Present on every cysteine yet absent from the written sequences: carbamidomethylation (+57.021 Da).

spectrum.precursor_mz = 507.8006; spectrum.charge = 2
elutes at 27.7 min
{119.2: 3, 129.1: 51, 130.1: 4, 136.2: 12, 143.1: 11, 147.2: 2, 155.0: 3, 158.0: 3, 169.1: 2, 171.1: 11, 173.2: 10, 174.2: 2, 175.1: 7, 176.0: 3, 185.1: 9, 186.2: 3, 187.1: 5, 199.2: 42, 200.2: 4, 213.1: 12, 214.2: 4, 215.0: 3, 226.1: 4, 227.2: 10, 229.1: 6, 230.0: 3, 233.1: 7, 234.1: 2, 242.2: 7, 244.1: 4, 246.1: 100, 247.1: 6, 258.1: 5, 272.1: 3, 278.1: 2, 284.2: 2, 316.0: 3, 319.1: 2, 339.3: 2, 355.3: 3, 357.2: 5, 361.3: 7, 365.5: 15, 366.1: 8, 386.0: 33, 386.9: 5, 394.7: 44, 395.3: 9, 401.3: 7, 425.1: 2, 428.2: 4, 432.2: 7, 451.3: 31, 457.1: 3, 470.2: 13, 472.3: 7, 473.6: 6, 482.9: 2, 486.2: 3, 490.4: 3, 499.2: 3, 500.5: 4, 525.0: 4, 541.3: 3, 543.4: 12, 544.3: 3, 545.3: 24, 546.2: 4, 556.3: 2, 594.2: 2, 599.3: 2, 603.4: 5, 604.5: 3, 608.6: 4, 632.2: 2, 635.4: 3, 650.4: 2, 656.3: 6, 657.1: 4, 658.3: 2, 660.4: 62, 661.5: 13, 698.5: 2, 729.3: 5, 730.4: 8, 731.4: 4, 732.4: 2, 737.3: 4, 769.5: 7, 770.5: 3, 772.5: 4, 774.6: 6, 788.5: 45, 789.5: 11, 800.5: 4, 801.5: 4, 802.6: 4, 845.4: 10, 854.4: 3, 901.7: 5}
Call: ILKDLADAR
Estimated confidence: 99%
Next best: nothing close
Modifications: none
Calculated monoisotopic mass: 1013.5869 Da
Precursor error: -0.3 ppm
Bonds covered: 8 of 8
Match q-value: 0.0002
Organism: Methylorubrum extorquens
Precursor neutral mass: 1013.587 Da
Interpreted peaks:
  175.1 y1
  246.1 y2
  361.3 y3
  432.2 y4
  545.3 y5
  660.4 y6
  788.5 y7
  394.7 y7 2+
  451.3 y8 2+
  227.2 b2
  355.3 b3
  470.2 b4
  769.5 b7
  199.2 a2
  546.2 y5 isotope
  661.5 y6 isotope
  789.5 y7 isotope

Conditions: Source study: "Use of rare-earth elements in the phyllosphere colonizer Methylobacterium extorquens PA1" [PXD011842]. Species sampled: Methylorubrum extorquens PA1. enzyme=trypsin. The instrument in this experiment was Orbitrap Fusion; ions were fragmented by HCD. Fragment m/z values are accurate only to about 0.5.